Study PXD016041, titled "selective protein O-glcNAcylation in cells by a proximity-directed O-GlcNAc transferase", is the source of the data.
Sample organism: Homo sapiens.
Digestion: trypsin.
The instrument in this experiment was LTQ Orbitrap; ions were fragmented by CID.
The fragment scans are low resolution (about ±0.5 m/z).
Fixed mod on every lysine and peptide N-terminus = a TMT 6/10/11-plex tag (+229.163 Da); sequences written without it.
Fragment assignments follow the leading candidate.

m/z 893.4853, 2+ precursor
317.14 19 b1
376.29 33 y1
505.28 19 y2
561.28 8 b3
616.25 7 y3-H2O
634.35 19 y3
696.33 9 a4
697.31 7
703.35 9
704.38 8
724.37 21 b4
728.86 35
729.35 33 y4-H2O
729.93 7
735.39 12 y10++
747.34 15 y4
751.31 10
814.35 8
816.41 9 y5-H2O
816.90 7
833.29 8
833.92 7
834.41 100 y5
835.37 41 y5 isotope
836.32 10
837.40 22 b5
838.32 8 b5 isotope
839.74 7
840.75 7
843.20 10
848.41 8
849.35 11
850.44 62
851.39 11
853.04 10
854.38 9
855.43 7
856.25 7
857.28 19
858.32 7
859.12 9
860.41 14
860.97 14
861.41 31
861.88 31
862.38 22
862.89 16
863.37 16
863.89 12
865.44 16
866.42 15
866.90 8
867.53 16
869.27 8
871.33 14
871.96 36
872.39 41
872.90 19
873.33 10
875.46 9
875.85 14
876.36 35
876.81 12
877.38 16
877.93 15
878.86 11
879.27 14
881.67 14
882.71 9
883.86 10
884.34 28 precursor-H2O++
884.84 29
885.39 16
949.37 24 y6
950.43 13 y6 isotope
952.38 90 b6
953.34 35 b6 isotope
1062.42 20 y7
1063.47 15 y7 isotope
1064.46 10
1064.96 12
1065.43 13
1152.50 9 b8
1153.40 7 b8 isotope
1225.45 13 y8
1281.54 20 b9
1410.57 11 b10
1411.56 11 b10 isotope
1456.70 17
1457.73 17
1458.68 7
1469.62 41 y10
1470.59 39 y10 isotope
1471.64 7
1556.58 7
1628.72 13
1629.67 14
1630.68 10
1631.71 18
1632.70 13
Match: SPFYLDSLEEK, 99%
Modified residues: only the fixed ones
Formula: C77[13C]8H130N14[15N]2O25
Error: -2.3 ppm
Matched intensity: 43%
From protein: Helicase SRCAP (SRCAP, Q6ZRS2)
Position in protein: 1882-1892
Organism: Homo sapiens
Neutral mass: 1784.956 Da
Order not fixed by the main ion series: P2-F3